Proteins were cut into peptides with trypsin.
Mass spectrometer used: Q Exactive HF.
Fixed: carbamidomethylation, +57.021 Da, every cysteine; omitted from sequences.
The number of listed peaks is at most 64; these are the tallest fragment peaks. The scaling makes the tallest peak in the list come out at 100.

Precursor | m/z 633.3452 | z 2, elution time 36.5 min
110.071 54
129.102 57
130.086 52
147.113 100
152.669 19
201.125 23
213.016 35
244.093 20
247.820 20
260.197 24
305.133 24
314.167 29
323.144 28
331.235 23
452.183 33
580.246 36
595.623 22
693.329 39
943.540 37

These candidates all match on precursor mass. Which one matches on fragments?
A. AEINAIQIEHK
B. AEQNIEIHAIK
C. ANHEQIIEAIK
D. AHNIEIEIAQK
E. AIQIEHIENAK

Best fit: C

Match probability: 99%
Annotated peaks: 147.113 [y1]; 260.197 [y2]; 331.235 [y3]; 943.540 [y8]; 323.144 [b3]; 452.183 [b4]; 580.246 [b5]; 693.329 [b6]; 129.102 [y1-H2O]; 130.086 [y1-NH3]; 305.133 [b3-H2O]; 110.071 [imm. H]